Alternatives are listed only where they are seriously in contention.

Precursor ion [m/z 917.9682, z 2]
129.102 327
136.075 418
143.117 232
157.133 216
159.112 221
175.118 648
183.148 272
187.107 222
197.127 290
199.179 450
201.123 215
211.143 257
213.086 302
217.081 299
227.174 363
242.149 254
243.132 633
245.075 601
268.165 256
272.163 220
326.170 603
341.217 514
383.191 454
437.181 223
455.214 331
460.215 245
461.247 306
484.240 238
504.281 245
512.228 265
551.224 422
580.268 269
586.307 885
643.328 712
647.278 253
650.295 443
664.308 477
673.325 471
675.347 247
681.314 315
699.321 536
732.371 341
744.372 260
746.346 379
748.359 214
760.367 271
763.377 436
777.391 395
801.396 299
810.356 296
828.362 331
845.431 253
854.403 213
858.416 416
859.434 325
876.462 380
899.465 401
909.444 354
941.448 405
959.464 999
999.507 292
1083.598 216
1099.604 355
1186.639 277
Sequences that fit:
#1 LINYC[Carbamidomethyl]LVTGGTGPLDEL, high
Modifications: carbamidomethylation on C5
Calculated monoisotopic mass: 1833.9183 Da
Explained intensity: 49%
Backbone bonds with an ion: 11 of 16
Stretches of unproven order: P13-L17
Fragment annotation:
  586.307 y5+
  643.328 y6+
  744.372 y7+
  801.396 y8+
  858.416 y9+
  959.464 y10+
  227.174 b2+
  341.217 b3+
  504.281 b4+
  664.308 b5+
  777.391 b6+
  876.462 b7+
  243.132 y2-H2O+
  941.448 y10-H2O+
  647.278 b5-NH3+
  760.367 b6-NH3+
  859.434 b7-NH3+
  199.179 a2+
  909.444 precursor-NH3++
  268.165 int GPL
  326.170 int PLD
  383.191 int GPLD
  437.181 int YC[Carbamidomethyl]L
  455.214 int PLDE
  551.224 int INYC[Carbamidomethyl]
  136.075 imm. Y

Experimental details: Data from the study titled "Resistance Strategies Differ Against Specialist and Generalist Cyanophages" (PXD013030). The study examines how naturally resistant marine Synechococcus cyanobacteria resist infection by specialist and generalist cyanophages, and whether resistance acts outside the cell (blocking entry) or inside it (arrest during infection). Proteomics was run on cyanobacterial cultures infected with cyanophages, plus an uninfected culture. Recorded for this sample: organism: Synechococcus; treatment: cyanophage infection. Digested with trypsin. Fragmentation by HCD; spectra measured on Q Exactive.